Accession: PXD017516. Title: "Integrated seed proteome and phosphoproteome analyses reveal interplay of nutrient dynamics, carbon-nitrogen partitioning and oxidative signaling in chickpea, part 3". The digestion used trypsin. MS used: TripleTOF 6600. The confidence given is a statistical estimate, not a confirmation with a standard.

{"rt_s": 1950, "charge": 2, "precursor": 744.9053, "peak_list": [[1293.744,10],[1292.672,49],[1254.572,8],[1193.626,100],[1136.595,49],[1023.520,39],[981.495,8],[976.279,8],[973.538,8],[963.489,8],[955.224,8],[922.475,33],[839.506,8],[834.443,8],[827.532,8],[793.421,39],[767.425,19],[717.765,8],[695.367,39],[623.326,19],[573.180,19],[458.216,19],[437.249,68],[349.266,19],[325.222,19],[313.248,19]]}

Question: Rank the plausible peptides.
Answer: VPVGLTEGIADYVR
Match probability: 99%

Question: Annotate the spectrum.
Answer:
1193.626	y11
437.249	y3
1292.672	y12
1136.595	y10
695.367	y13^2
793.421	y7
1023.520	y9
922.475	y8
623.326	y5

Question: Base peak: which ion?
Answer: For m/z 1193.626, the assignment is y11: the last 11 residues (GLTEGIADYVR), charge 1+.

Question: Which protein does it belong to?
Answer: Uncharacterized protein LOC101505538 (LOC101505538, A0A1S2XZD0), residues 133 to 146.

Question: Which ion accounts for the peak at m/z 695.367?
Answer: m/z 695.367 corresponds to y13^2, i.e. the last 13 residues (PVGLTEGIADYVR), charge 2+.

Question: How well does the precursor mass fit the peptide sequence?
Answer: We calculate m/z 744.9065, so the error is -1.6 ppm.